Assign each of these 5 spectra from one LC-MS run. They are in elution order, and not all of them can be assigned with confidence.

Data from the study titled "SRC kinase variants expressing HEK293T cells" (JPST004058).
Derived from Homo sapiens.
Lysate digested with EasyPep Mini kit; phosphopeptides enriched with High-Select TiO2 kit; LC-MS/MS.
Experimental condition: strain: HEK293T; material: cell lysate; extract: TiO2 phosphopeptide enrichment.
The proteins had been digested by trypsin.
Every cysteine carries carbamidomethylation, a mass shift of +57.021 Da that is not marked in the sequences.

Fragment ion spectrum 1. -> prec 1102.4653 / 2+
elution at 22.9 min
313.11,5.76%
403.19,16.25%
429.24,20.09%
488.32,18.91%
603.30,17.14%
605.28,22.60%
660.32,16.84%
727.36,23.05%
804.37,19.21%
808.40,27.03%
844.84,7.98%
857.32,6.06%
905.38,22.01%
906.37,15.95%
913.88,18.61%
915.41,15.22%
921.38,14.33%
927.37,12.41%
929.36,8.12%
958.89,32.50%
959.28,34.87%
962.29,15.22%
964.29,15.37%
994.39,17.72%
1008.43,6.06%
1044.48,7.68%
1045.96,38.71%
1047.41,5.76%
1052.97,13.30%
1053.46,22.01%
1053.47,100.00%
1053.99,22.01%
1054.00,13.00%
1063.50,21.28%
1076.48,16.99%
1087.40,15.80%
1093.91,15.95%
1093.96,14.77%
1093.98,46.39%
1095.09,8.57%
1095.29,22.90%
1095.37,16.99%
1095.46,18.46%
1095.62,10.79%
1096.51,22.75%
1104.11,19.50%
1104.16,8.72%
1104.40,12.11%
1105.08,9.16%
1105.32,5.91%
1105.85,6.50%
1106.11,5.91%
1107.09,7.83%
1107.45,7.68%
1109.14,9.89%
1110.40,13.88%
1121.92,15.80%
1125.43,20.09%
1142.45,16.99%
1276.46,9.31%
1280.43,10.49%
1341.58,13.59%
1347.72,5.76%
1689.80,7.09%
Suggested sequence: LSSEVSGSGS(ph)GNFGEEGNPQGK 0.60 / LSSEVSGS(ph)GSGNFGEEGNPQGK 0.25 / something unlisted 0.15
Peak annotations, taking the likeliest candidate:
313.11,5.76% "n/a"
403.19,16.25% "n/a"
429.24,20.09% "y(4)"
488.32,18.91% "n/a"
603.30,17.14% "b(6)"
605.28,22.60% "n/a"
660.32,16.84% "b(7)"
727.36,23.05% "n/a"
804.37,19.21% "b(9)"
808.40,27.03% "n/a"
844.84,7.98% "y(17)^2"
857.32,6.06% "n/a"
905.38,22.01% "n/a"
906.37,15.95% "n/a"
913.88,18.61% "n/a"
915.41,15.22% "y(9)"
921.38,14.33% "n/a"
927.37,12.41% "n/a"
929.36,8.12% "n/a"
958.89,32.50% "y(19)^2"
959.28,34.87% "n/a"
962.29,15.22% "n/a"
964.29,15.37% "n/a"
994.39,17.72% "n/a"
1008.43,6.06% "n/a"
1044.48,7.68% "b(12)-H3PO4"
1045.96,38.71% "n/a"
1047.41,5.76% "n/a"
1052.97,13.30% "n/a"
1053.46,22.01% "n/a"
1053.47,100.00% "precursor-H3PO4^2"
1053.99,22.01% "n/a"
1054.00,13.00% "n/a"
1063.50,21.28% "n/a"
1076.48,16.99% "n/a"
1087.40,15.80% "n/a"
1093.91,15.95% "n/a"
1093.96,14.77% "precursor-NH3^2"
1093.98,46.39% "n/a"
1095.09,8.57% "n/a"
1095.29,22.90% "n/a"
1095.37,16.99% "n/a"
1095.46,18.46% "n/a"
1095.62,10.79% "n/a"
1096.51,22.75% "n/a"
1104.11,19.50% "n/a"
1104.16,8.72% "n/a"
1104.40,12.11% "n/a"
1105.08,9.16% "n/a"
1105.32,5.91% "n/a"
1105.85,6.50% "n/a"
1106.11,5.91% "n/a"
1107.09,7.83% "n/a"
1107.45,7.68% "n/a"
1109.14,9.89% "n/a"
1110.40,13.88% "n/a"
1121.92,15.80% "n/a"
1125.43,20.09% "b(12)-NH3"
1142.45,16.99% "b(12)"
1276.46,9.31% "n/a"
1280.43,10.49% "n/a"
1341.58,13.59% "n/a"
1347.72,5.76% "n/a"
1689.80,7.09% "n/a"

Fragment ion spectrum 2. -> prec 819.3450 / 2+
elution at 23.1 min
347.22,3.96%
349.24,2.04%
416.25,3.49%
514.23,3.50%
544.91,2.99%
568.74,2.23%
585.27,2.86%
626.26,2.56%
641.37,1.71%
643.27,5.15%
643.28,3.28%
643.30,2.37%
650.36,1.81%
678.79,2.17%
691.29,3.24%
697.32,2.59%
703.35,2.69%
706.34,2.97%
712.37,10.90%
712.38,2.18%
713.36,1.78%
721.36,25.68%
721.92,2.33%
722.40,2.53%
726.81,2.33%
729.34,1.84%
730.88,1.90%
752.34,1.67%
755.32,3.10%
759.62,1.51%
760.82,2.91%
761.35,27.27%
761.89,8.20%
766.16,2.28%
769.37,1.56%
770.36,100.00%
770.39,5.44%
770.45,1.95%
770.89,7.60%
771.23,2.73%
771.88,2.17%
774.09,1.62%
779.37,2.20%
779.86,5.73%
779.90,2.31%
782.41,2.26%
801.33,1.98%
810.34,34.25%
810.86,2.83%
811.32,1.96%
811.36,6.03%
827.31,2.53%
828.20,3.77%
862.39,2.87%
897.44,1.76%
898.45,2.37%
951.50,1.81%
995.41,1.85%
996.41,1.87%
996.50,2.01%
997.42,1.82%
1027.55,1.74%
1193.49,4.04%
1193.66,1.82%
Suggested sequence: EGALS(ph)RVSDES(ph)LSK 0.40 / EGALSRVS(ph)DES(ph)LSK 0.30 / EGALS(ph)RVSDESLS(ph)K 0.10 / EGALSRVS(ph)DESLS(ph)K 0.10
Peak annotations, taking the likeliest candidate:
347.22,3.96% "y(3)"
349.24,2.04% "n/a"
416.25,3.49% "y(4)-H3PO4"
514.23,3.50% "y(4)"
544.91,2.99% "n/a"
568.74,2.23% "n/a"
585.27,2.86% "y(10)-H3PO4^2"
626.26,2.56% "n/a"
641.37,1.71% "n/a"
643.27,5.15% "y(5)"
643.28,3.28% "n/a"
643.30,2.37% "n/a"
650.36,1.81% "n/a"
678.79,2.17% "n/a"
691.29,3.24% "n/a"
697.32,2.59% "b(13)-H3PO4^2"
703.35,2.69% "n/a"
706.34,2.97% "n/a"
712.37,10.90% "n/a"
712.38,2.18% "n/a"
713.36,1.78% "n/a"
721.36,25.68% "n/a"
721.92,2.33% "n/a"
722.40,2.53% "n/a"
726.81,2.33% "n/a"
729.34,1.84% "n/a"
730.88,1.90% "n/a"
752.34,1.67% "n/a"
755.32,3.10% "n/a"
759.62,1.51% "n/a"
760.82,2.91% "n/a"
761.35,27.27% "n/a"
761.89,8.20% "n/a"
766.16,2.28% "n/a"
769.37,1.56% "n/a"
770.36,100.00% "precursor-H3PO4^2"
770.39,5.44% "n/a"
770.45,1.95% "n/a"
770.89,7.60% "n/a"
771.23,2.73% "n/a"
771.88,2.17% "n/a"
774.09,1.62% "n/a"
779.37,2.20% "n/a"
779.86,5.73% "n/a"
779.90,2.31% "n/a"
782.41,2.26% "b(8)-H3PO4"
801.33,1.98% "n/a"
810.34,34.25% "precursor-H2O^2"
810.86,2.83% "n/a"
811.32,1.96% "n/a"
811.36,6.03% "n/a"
827.31,2.53% "y(7)-H2O"
828.20,3.77% "n/a"
862.39,2.87% "b(8)-H2O"
897.44,1.76% "b(9)-H3PO4"
898.45,2.37% "n/a"
951.50,1.81% "n/a"
995.41,1.85% "b(9)"
996.41,1.87% "b(9) M+1"
996.50,2.01% "n/a"
997.42,1.82% "n/a"
1027.55,1.74% "n/a"
1193.49,4.04% "b(11)-H3PO4"
1193.66,1.82% "n/a"

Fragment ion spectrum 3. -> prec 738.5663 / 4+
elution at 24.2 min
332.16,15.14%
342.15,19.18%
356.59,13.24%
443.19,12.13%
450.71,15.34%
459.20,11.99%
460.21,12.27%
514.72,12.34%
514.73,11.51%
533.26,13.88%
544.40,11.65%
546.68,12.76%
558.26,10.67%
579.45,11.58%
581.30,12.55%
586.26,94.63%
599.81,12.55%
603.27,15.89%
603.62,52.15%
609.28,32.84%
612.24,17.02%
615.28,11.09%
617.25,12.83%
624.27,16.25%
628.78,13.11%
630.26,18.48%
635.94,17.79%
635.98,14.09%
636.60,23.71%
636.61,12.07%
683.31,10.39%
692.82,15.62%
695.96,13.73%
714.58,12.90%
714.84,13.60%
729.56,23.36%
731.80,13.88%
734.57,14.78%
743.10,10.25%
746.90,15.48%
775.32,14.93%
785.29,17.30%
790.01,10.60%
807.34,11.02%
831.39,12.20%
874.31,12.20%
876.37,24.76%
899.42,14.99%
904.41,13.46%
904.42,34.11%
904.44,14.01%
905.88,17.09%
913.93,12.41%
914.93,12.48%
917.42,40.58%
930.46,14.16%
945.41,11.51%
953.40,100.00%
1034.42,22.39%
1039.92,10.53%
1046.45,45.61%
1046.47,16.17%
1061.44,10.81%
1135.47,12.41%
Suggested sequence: RGEGDAPFSEPGTTSTQRPS(ph)S(ph)PETATK 0.20 / RGEGDAPFSEPGTTSTQRPSS(ph)PET(ph)ATK 0.15 / RGEGDAPFSEPGTTSTQRPSS(ph)PETAT(ph)K 0.10 / RGEGDAPFSEPGTTS(ph)TQRPSS(ph)PETATK 0.05 / something unlisted 0.50
Peak annotations, taking the likeliest candidate:
332.16,15.14% "int(PFS)"
342.15,19.18% "b(7)^2"
356.59,13.24% "n/a"
443.19,12.13% "n/a"
450.71,15.34% "n/a"
459.20,11.99% "n/a"
460.21,12.27% "n/a"
514.72,12.34% "n/a"
514.73,11.51% "b(10)-H2O^2"
533.26,13.88% "n/a"
544.40,11.65% "n/a"
546.68,12.76% "n/a"
558.26,10.67% "a(6)"
579.45,11.58% "n/a"
581.30,12.55% "n/a"
586.26,94.63% "b(6)"
599.81,12.55% "n/a"
603.27,15.89% "n/a"
603.62,52.15% "n/a"
609.28,32.84% "n/a"
612.24,17.02% "n/a"
615.28,11.09% "int(PFSEPG)"
617.25,12.83% "y(10)^2"
624.27,16.25% "n/a"
628.78,13.11% "n/a"
630.26,18.48% "n/a"
635.94,17.79% "y(17)^3"
635.98,14.09% "n/a"
636.60,23.71% "n/a"
636.61,12.07% "n/a"
683.31,10.39% "b(7)"
692.82,15.62% "b(14)-H2O^2"
695.96,13.73% "n/a"
714.58,12.90% "n/a"
714.84,13.60% "n/a"
729.56,23.36% "n/a"
731.80,13.88% "y(12)^2"
734.57,14.78% "n/a"
743.10,10.25% "n/a"
746.90,15.48% "n/a"
775.32,14.93% "y(13)^2"
785.29,17.30% "n/a"
790.01,10.60% "n/a"
807.34,11.02% "n/a"
831.39,12.20% "n/a"
874.31,12.20% "n/a"
876.37,24.76% "y(15)^2"
899.42,14.99% "b(9)-H2O"
904.41,13.46% "n/a"
904.42,34.11% "y(17)-H3PO4^2"
904.44,14.01% "n/a"
905.88,17.09% "n/a"
913.93,12.41% "n/a"
914.93,12.48% "n/a"
917.42,40.58% "b(9)"
930.46,14.16% "n/a"
945.41,11.51% "n/a"
953.40,100.00% "y(17)^2"
1034.42,22.39% "n/a"
1039.92,10.53% "n/a"
1046.45,45.61% "b(10)"
1046.47,16.17% "n/a"
1061.44,10.81% "y(19)^2"
1135.47,12.41% "n/a"

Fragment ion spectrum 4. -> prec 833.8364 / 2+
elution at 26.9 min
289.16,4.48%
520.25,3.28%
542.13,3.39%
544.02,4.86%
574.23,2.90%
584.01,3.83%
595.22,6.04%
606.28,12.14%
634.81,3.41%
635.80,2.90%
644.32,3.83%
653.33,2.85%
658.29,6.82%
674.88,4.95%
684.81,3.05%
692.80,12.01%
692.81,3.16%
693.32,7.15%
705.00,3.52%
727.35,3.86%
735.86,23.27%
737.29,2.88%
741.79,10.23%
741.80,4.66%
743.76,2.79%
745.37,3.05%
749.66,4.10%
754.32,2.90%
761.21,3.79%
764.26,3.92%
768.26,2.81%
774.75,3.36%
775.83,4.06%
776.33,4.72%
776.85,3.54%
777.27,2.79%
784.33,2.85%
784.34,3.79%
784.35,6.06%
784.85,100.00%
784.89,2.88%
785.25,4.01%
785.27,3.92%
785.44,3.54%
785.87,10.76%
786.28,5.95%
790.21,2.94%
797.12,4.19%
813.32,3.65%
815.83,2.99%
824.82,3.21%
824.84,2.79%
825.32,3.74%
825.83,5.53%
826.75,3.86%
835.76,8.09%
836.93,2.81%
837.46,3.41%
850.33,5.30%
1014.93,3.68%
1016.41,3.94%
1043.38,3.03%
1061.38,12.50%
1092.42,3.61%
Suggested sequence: SPS(ph)RSS(ph)WLSTEGGR 0.45 / SPSRS(ph)S(ph)WLSTEGGR 0.30 / SPS(ph)RS(ph)SWLSTEGGR 0.10 / something unlisted 0.15
Peak annotations, taking the likeliest candidate:
289.16,4.48% "y(3)"
520.25,3.28% "n/a"
542.13,3.39% "n/a"
544.02,4.86% "n/a"
574.23,2.90% "n/a"
584.01,3.83% "n/a"
595.22,6.04% "b(5)"
606.28,12.14% "y(6)"
634.81,3.41% "n/a"
635.80,2.90% "n/a"
644.32,3.83% "n/a"
653.33,2.85% "n/a"
658.29,6.82% "y(11)^2"
674.88,4.95% "n/a"
684.81,3.05% "n/a"
692.80,12.01% "y(12)-H3PO4^2"
692.81,3.16% "n/a"
693.32,7.15% "n/a"
705.00,3.52% "n/a"
727.35,3.86% "n/a"
735.86,23.27% "n/a"
737.29,2.88% "n/a"
741.79,10.23% "y(12)^2"
741.80,4.66% "n/a"
743.76,2.79% "n/a"
745.37,3.05% "n/a"
749.66,4.10% "n/a"
754.32,2.90% "n/a"
761.21,3.79% "n/a"
764.26,3.92% "n/a"
768.26,2.81% "n/a"
774.75,3.36% "n/a"
775.83,4.06% "n/a"
776.33,4.72% "n/a"
776.85,3.54% "n/a"
777.27,2.79% "n/a"
784.33,2.85% "n/a"
784.34,3.79% "n/a"
784.35,6.06% "n/a"
784.85,100.00% "precursor-H3PO4^2"
784.89,2.88% "n/a"
785.25,4.01% "n/a"
785.27,3.92% "n/a"
785.44,3.54% "n/a"
785.87,10.76% "n/a"
786.28,5.95% "n/a"
790.21,2.94% "n/a"
797.12,4.19% "n/a"
813.32,3.65% "n/a"
815.83,2.99% "n/a"
824.82,3.21% "precursor-H2O^2"
824.84,2.79% "n/a"
825.32,3.74% "precursor-NH3^2"
825.83,5.53% "n/a"
826.75,3.86% "n/a"
835.76,8.09% "n/a"
836.93,2.81% "n/a"
837.46,3.41% "n/a"
850.33,5.30% "b(7)-H3PO4"
1014.93,3.68% "n/a"
1016.41,3.94% "n/a"
1043.38,3.03% "b(8)-H2O"
1061.38,12.50% "b(8)"
1092.42,3.61% "n/a"

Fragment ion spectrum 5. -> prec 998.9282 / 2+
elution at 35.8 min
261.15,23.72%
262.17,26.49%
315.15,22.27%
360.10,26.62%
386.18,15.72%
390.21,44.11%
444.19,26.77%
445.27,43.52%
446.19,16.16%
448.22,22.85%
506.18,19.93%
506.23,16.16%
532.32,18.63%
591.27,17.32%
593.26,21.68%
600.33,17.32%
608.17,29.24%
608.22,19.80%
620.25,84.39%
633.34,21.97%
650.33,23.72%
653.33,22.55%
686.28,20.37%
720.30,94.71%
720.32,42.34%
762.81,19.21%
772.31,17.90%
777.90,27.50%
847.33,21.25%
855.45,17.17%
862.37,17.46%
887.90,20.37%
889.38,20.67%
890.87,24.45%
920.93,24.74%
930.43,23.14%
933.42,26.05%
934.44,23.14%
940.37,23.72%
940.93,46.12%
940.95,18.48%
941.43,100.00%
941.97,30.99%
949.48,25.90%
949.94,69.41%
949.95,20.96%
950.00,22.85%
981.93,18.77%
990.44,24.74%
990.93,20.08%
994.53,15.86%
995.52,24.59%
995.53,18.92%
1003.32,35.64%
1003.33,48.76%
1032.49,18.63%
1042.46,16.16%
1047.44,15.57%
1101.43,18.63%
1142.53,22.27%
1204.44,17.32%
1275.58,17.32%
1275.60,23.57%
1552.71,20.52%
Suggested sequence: FLEDDTS(ph)DPTYTSALGGK 0.40 / FLEDDTSDPTY(ph)TSALGGK 0.35 / FLEDDT(ph)SDPTYTSALGGK 0.15 / something unlisted 0.10
Peak annotations, taking the likeliest candidate:
261.15,23.72% "y(3)"
262.17,26.49% "n/a"
315.15,22.27% "n/a"
360.10,26.62% "n/a"
386.18,15.72% "n/a"
390.21,44.11% "n/a"
444.19,26.77% "n/a"
445.27,43.52% "y(5)"
446.19,16.16% "n/a"
448.22,22.85% "n/a"
506.18,19.93% "n/a"
506.23,16.16% "n/a"
532.32,18.63% "y(6)"
591.27,17.32% "n/a"
593.26,21.68% "n/a"
600.33,17.32% "n/a"
608.17,29.24% "n/a"
608.22,19.80% "n/a"
620.25,84.39% "b(5)"
633.34,21.97% "y(7)"
650.33,23.72% "n/a"
653.33,22.55% "n/a"
686.28,20.37% "n/a"
720.30,94.71% "n/a"
720.32,42.34% "n/a"
762.81,19.21% "n/a"
772.31,17.90% "n/a"
777.90,27.50% "n/a"
847.33,21.25% "n/a"
855.45,17.17% "n/a"
862.37,17.46% "n/a"
887.90,20.37% "n/a"
889.38,20.67% "n/a"
890.87,24.45% "n/a"
920.93,24.74% "n/a"
930.43,23.14% "n/a"
933.42,26.05% "n/a"
934.44,23.14% "n/a"
940.37,23.72% "n/a"
940.93,46.12% "n/a"
940.95,18.48% "n/a"
941.43,100.00% "n/a"
941.97,30.99% "n/a"
949.48,25.90% "n/a"
949.94,69.41% "precursor-H3PO4^2"
949.95,20.96% "n/a"
950.00,22.85% "n/a"
981.93,18.77% "n/a"
990.44,24.74% "n/a"
990.93,20.08% "n/a"
994.53,15.86% "y(10)"
995.52,24.59% "n/a"
995.53,18.92% "n/a"
1003.32,35.64% "n/a"
1003.33,48.76% "b(8)"
1032.49,18.63% "n/a"
1042.46,16.16% "n/a"
1047.44,15.57% "n/a"
1101.43,18.63% "n/a"
1142.53,22.27% "n/a"
1204.44,17.32% "n/a"
1275.58,17.32% "n/a"
1275.60,23.57% "n/a"
1552.71,20.52% "n/a"